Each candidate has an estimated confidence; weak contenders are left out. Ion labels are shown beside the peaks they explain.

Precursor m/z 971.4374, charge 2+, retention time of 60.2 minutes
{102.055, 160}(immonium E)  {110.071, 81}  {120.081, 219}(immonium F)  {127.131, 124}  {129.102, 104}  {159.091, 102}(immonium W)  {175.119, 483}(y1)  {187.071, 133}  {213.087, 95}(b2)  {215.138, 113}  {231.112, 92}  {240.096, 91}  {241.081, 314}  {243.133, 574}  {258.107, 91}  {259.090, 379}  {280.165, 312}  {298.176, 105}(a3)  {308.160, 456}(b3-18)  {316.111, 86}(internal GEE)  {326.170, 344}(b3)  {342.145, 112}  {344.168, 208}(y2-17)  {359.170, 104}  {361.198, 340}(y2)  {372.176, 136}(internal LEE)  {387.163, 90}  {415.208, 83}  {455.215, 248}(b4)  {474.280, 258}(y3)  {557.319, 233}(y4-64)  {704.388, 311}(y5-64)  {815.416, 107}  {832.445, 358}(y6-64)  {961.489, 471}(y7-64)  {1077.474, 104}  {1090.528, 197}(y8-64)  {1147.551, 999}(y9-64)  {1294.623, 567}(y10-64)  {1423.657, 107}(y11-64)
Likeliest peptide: (pyro)-QTLEEFGEEQFM(ox)LWR (probable)
Molecular formula: C88H124N20O28S
Calculated monoisotopic mass: 1940.8615 Da
Share of listed intensity explained: 68%
Cleavages seen: 6 of 14
Protein: 2,3-bisphosphoglycerate-dependent phosphoglycerate mutase (gpmA, A0AA45R278)
Protein positions: 102-116
Species: Actinosynnema pretiosum
Stretches of unproven order: Q1-T2, E5-M12

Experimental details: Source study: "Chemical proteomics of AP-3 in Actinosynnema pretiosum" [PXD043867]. The material is from Actinosynnema pretiosum. The sample: strain: ATCC 31280; material: mycelium cell lysate; genotype: wild type; extract: photoaffinity probe pull-down, streptavidin enrichment; tmt mix: dead-YNE control probe (126) and QG-YNE AP-3 probe (127). Peptides were produced with trypsin as the protease. Fragment spectra were generated by HCD and measured on Orbitrap Fusion Lumos.